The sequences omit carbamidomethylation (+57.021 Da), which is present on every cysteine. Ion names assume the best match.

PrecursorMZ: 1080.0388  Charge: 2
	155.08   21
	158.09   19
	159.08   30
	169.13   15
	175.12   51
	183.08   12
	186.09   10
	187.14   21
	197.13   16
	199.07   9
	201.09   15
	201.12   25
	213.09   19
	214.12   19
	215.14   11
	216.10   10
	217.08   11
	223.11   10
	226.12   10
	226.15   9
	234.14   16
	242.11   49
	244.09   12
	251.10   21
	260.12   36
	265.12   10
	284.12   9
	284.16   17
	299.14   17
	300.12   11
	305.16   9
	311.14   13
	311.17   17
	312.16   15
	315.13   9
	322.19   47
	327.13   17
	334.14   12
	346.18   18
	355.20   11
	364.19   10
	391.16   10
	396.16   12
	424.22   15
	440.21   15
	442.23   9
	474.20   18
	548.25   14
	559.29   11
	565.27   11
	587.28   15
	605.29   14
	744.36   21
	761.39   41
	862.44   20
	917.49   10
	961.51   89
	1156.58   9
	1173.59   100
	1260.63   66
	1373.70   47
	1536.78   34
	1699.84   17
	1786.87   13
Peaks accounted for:
  158.09 y1-NH3+
  159.08 b2+
  169.13 internal-PV-CO
  175.12 y1+
  187.14 internal-TL-CO
  197.13 internal-PV
  201.12 internal-LS
  213.09 internal-PD
  214.12 internal-VN
  215.14 internal-TL
  216.10 internal-NE-CO
  223.11 internal-SY-CO
  242.11 b3-H2O+
  244.09 internal-NE
  251.10 internal-SY
  260.12 b3+
  299.14 internal-YY-CO
  300.12 internal-SPD
  305.16 y2-NH3+
  311.17 internal-PVN
  312.16 internal-PDV
  322.19 y2+
  327.13 internal-YY
  355.20 b4-H2O+
  391.16 internal-NEF
  440.21 internal-PVNE
  442.23 b5-H2O+
  548.25 y4-NH3+
  565.27 y4+
  587.28 internal-PVNEF
  605.29 b6-H2O+
  744.36 y6-NH3+
  761.39 y6+
  862.44 y7+
  961.51 y8+
  1156.58 y10-NH3+
  1173.59 y10+
  1260.63 y11+
  1373.70 y12+
  1536.78 y13+
  1699.84 y14+
  1786.87 y15+
Interpretation: TGTLSYYLSPDVTPVNEFR
Certainty: very high
Mods: none
Calculated mass: 2158.0582 Da
Explained intensity: 79%
Bond coverage: 14 of 18
Observed mass: 2158.063 Da

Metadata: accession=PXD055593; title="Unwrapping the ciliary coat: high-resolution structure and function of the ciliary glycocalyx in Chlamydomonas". The sample was prepared from Chlamydomonas reinhardtii. Sample details: strain: M32; genotype: wild type; material: isolated cilia. The digesting enzyme was trypsin. Fragmentation: HCD; instrument: Q Exactive HF.